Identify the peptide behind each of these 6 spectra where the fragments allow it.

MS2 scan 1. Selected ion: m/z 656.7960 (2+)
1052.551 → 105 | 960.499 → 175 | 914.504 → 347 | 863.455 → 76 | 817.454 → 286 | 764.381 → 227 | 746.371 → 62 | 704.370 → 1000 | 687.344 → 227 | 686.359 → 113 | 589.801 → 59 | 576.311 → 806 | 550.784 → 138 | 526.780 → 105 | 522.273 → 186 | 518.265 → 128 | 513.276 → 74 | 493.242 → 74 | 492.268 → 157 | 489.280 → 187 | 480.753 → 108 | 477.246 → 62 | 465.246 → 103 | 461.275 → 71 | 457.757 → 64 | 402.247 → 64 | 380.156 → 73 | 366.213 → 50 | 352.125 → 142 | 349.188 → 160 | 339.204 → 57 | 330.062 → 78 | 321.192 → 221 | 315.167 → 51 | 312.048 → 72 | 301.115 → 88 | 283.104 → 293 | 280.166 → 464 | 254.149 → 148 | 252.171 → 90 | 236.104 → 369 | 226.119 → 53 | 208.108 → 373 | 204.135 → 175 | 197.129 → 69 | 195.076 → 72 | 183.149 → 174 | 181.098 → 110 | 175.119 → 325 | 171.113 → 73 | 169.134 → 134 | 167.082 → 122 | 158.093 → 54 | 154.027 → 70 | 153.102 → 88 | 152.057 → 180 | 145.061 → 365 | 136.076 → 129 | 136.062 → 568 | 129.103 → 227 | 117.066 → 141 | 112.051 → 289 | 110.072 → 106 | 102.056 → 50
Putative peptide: SGSS(ph)PIQSSNLR 0.95
Molecular formula: C49H86N17O23P; Protein match: Stress activated MAP kinase interacting protein Sin1 (NCU00324, Q7RZP0); Order not shown by the fragments: S1-G2, S3-S4, N10-L11
Ion assignments: y1 +R = 175.119, y3 +NL = 402.247, y4 +S = 489.280, y5 +S = 576.311, y6 +Q = 704.370, y7 +I = 817.454, y8 +P = 914.504, y8 2+ = 457.757, b2 +SG = 145.061, y1-NH3 = 158.093, y6-H2O = 686.359, y6-NH3 = 687.344, y9-H3PO4 2+ = 492.268, b4-H3PO4 = 301.115, a2 = 117.066, int(SNL) = 315.167, int(PIQ) = 339.204

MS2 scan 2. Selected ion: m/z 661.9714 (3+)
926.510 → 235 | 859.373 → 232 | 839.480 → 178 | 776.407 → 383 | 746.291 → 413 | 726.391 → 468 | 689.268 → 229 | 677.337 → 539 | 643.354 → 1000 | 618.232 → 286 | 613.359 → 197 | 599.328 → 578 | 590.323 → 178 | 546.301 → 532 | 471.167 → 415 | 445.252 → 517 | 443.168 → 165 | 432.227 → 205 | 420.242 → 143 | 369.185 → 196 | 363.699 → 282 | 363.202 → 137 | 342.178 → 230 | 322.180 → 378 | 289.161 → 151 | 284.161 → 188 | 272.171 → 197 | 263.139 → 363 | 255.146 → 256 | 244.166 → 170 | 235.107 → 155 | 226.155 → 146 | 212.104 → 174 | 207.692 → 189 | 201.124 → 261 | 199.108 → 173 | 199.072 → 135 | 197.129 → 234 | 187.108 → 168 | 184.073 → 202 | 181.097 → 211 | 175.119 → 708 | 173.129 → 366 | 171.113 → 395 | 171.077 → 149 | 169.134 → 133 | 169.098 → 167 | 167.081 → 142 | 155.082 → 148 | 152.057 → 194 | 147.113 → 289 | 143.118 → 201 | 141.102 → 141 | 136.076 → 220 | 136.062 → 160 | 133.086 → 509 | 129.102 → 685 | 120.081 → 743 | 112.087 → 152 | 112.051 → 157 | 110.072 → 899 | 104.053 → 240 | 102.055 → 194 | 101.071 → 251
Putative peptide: DSMHFAGLTSLT(ph)PTGVNR 0.98
Molecular formula: C81H131N24O30PS; Protein match: Uncharacterized protein (NCU04227, Q1K6U6); Order not shown by the fragments: D1-H4, T9-T12, G15-V16
Ion assignments: y1 +R = 175.119, y2 +N = 289.161, y4 +GV = 445.252, y5 +T = 546.301, y6 +P = 643.354, y6 2+ = 322.180, b4 = 471.167, b5 +F = 618.232, b6 +A = 689.268, b7 +G = 746.291, b8 +L = 859.373, y7-H3PO4 = 726.391, y7-H3PO4 2+ = 363.699, y8-H3PO4 = 839.480, y8-H3PO4 2+ = 420.242, y9-H3PO4 = 926.510, y12-H3PO4 2+ = 599.328, a4 = 443.168, int(GL-CO) = 143.118, int(GL) = 171.113, int(SL-CO) = 173.129, int(PT-H2O) = 181.097, int(PT) = 199.108, int(SL) = 201.124, M immonium = 104.053, H immonium = 110.072, R-NH3 immonium = 112.087, F immonium = 120.081

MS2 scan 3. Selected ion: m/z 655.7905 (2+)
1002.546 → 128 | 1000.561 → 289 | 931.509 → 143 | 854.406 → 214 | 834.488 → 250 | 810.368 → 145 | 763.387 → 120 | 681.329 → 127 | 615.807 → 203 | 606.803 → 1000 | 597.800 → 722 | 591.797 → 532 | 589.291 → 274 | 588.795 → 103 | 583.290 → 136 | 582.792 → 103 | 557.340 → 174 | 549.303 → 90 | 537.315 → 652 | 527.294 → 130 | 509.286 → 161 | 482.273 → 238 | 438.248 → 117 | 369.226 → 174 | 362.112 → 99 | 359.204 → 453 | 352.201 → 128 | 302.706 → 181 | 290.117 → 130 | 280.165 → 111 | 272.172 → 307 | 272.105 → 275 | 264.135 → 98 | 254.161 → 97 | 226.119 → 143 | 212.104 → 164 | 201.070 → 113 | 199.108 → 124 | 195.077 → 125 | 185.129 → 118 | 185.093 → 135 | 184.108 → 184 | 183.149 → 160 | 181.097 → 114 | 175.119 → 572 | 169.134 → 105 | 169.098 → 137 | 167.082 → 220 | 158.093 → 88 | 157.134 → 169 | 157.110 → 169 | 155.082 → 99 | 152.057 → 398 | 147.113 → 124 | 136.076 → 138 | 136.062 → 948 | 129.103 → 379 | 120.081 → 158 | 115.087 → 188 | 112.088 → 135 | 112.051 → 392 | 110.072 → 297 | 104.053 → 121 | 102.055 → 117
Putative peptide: RPLDESSS(ph)PSR 0.50 or RPLDES(ph)SSPSR 0.30 or RPLDESS(ph)SPSR 0.05
Protein match: KH domain RNA binding protein (NCU09237, Q7SCU3)
Ion assignments (top candidate): y1 +R = 175.119, y3 +PS = 359.204, b2 +RP = 254.161, b4 +LD = 482.273, y1-H2O = 157.110, y1-NH3 = 158.093, b6-NH3 = 681.329, b8-H3PO4 = 854.406, precursor-H3PO4 2+ = 606.803, E immonium = 102.055, R-NH3 immonium = 112.088

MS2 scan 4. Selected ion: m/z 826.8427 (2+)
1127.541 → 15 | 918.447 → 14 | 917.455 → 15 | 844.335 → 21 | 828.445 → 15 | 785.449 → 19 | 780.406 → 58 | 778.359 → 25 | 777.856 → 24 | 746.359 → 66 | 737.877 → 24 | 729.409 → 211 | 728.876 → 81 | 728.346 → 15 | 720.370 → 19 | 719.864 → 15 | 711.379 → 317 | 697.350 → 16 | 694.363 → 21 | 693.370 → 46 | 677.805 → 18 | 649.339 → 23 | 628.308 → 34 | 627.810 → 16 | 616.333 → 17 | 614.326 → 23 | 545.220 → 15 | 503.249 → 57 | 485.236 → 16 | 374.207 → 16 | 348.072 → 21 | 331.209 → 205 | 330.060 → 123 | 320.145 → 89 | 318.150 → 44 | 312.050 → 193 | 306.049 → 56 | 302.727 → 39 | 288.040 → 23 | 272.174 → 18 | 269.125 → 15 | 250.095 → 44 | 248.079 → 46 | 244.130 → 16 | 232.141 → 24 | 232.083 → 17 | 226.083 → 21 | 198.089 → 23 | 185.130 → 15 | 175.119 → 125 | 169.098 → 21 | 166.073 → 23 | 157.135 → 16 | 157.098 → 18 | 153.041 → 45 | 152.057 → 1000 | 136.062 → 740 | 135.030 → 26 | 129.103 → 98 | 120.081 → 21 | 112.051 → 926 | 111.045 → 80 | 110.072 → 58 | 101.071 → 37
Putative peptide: LAQSAS(ph)HS(ph)PPADVGR 0.50 or LAQS(ph)ASHS(ph)PPADVGR 0.50
Protein match: Nitrogen catabolic enzyme regulatory protein (nit-2, P19212)
Ion assignments (top candidate): y1 +R = 175.119, y2 +G = 232.141, y3 +V = 331.209, y6 +PAD = 614.326, y7 +P = 711.379, b2 +LA = 185.130, y7-H2O = 693.370, y8-H3PO4 = 780.406, y9-H3PO4 = 917.455, b8-H3PO4 = 844.335, a2 = 157.135, precursor-H3PO4 2+ = 777.856, Q immonium = 101.071, H immonium = 110.072, precursor-H3PO4 2+ iso1 = 778.359

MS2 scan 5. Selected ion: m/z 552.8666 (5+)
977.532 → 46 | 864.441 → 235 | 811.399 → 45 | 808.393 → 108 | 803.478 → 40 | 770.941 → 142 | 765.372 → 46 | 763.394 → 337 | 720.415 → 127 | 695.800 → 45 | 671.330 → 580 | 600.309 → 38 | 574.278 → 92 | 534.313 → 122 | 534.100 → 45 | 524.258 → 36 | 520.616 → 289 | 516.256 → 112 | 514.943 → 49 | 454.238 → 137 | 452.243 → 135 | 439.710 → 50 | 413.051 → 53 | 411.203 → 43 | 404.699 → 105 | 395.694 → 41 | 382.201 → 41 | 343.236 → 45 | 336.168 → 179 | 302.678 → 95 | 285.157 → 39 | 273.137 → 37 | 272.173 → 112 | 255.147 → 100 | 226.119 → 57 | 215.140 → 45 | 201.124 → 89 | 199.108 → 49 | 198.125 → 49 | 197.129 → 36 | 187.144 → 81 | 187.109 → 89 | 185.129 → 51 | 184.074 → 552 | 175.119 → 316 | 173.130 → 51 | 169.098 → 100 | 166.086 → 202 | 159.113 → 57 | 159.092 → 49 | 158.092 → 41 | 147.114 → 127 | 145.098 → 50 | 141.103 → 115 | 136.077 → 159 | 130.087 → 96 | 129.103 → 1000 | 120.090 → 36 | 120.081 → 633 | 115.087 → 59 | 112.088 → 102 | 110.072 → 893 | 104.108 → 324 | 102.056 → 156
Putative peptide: VSSKIDVS(ph)DKTEELNGAVHPGMNPR 0.55 or VSS(ph)KIDVSDKTEELNGAVHPGMNPR 0.20 or VS(ph)SKIDVSDKTEELNGAVHPGMNPR 0.10 or VSSKIDVSDKT(ph)EELNGAVHPGMNPR 0.05
Protein match: BTB domain-containing protein (NCU08847, V5INL1)
Ion assignments (top candidate): y1 +R = 175.119, y2 +P = 272.173, y5 +GMN = 574.278, y6 +P = 671.330, y6 2+ = 336.168, y7 +H = 808.393, y7 2+ = 404.699, y8 2+ +V = 454.238, y15 2+ = 811.399, b2 +VS = 187.109, y1-NH3 = 158.092, y2-NH3 = 255.147, b2-H2O = 169.098, b8-H2O 2+ = 439.710, a2 = 159.113, int(LNG) = 285.157, E immonium = 102.056, H immonium = 110.072, R-NH3 immonium = 112.088

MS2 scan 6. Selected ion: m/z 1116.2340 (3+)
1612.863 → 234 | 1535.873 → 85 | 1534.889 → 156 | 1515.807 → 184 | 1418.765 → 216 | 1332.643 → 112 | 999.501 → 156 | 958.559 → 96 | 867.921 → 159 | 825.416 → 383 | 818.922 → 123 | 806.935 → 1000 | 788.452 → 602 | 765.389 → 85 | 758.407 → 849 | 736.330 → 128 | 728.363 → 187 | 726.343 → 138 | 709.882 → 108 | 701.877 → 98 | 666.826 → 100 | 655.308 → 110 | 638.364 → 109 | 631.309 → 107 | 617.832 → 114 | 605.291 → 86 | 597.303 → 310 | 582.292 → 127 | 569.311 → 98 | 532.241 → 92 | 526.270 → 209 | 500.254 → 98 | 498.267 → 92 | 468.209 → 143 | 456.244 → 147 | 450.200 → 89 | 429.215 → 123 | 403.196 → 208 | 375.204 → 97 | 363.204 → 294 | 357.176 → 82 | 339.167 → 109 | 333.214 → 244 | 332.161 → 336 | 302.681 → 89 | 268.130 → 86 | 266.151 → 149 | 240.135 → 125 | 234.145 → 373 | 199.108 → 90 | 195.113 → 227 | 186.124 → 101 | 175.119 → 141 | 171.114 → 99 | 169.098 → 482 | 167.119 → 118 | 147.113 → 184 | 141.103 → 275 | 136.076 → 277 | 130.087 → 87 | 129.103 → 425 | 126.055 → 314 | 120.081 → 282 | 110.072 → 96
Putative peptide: SGKKS(ph)PAPPPAYAPAYAPPPAYEAVPTSAVVSK 0.50 or S(ph)GKKSPAPPPAYAPAYAPPPAYEAVPTSAVVSK 0.40
Protein match: dolichyl-phosphate-mannose--protein mannosyltransferase (NCU01912, V5IRE4)
Ion assignments (top candidate): y1 +K = 147.113, y2 +S = 234.145, y3 +V = 333.214, y8 = 788.452, y10 +AV = 958.559, y14 = 1418.765, y14 2+ = 709.882, y15 +P = 1515.807, y15 2+ = 758.407, y16 +P = 1612.863, y16 2+ = 806.935, b12 2+ = 631.309, b13 +A = 1332.643, b13 2+ = 666.826, b17 2+ = 867.921, y1-H2O = 129.103, y1-NH3 = 130.087, b7-H3PO4 = 638.364, b13-H3PO4 2+ = 617.832, b15-H3PO4 2+ = 701.877, b17-H3PO4 2+ = 818.922, int(PA-CO) = 141.103, int(PP-CO) = 167.119, int(PA) = 169.098, int(AV) = 171.114, int(GK) = 186.124, int(PP) = 195.113, int(PT) = 199.108, int(APA) = 240.135, int(PAP) = 266.151, int(PAY) = 332.161, int(PTSA) = 357.176, int(PAPP) = 363.204, int(PAYA) = 403.196, int(PPAY) = 429.215, int(PTSAV) = 456.244, int(PPAYA) = 500.254, int(PPPAY) = 526.270, int(PAYEA) = 532.241, int(PPPAYA) = 597.303, int(PPPAYE) = 655.308, Y immonium = 136.076

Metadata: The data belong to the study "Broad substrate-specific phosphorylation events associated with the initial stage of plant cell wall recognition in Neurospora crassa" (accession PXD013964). Source organism: Neurospora crassa. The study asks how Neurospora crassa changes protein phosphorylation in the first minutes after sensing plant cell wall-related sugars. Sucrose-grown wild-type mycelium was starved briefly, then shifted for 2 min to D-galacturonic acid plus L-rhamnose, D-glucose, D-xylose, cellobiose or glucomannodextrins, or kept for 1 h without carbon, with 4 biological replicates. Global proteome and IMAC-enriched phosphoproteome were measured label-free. The proteins were cleaved with trypsin. Instrument used: Q Exactive.